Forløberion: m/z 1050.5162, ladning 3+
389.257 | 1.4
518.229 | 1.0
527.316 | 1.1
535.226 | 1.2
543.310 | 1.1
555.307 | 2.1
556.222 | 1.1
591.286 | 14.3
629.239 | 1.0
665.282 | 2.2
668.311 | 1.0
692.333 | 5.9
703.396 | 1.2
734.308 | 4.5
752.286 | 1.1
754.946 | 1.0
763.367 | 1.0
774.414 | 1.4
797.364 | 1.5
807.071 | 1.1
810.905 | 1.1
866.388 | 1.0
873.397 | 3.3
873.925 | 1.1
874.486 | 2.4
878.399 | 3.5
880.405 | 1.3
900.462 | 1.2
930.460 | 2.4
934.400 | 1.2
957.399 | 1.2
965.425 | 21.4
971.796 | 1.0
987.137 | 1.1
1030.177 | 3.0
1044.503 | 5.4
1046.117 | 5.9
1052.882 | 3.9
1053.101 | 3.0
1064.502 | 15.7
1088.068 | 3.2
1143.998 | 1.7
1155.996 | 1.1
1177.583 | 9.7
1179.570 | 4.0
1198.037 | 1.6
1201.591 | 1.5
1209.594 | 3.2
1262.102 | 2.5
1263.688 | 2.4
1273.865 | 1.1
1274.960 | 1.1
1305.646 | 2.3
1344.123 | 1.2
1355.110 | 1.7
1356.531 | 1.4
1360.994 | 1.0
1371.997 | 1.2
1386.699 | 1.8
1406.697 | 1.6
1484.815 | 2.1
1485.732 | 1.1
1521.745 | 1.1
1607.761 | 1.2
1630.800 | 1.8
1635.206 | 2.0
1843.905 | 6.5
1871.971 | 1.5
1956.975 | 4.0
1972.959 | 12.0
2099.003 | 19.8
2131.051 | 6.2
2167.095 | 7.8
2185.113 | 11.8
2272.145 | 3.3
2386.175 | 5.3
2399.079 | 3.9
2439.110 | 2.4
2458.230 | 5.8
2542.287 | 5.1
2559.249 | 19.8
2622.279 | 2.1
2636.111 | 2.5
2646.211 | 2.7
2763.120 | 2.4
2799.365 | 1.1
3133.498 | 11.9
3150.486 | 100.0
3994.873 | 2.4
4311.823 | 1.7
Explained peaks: 591.286 = y5, 692.333 = y6, 763.367 = y7, 878.399 = y8, 965.425 = y9, 1064.502 = y10, 1177.583 = y11, 703.396 = b7, 1305.646 = b13, 1630.800 = b16, 1972.959 = b19, 2185.113 = b21, 2272.145 = b22, 2458.230 = b24, 2559.249 = b25, 1386.699 = y13-H2O, 1179.570 = y22-H2O^2+, 2167.095 = b21-H2O, 1044.503 = precursor-H2O^3+
Call: TKTISATATTEAEPEVDNLLVSDATPDGFR - good, 90%
PTMs: none; Calculated mass: 3148.5412 Da; Matched intensity: 35%; Cleavages seen: 10 of 29; From protein: Isoform 2 of Tenascin (TNC, P24821-2); Order taken from the database: T1-T7, A8-E13, P14-V16, D17-L19, P26-R30

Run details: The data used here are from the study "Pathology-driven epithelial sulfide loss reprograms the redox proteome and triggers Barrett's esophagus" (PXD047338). Origin (species): Homo sapiens. Conditions of this sample: material: esophageal biopsy. Cleavage enzyme: trypsin. Spectrometer: timsTOF Pro 2.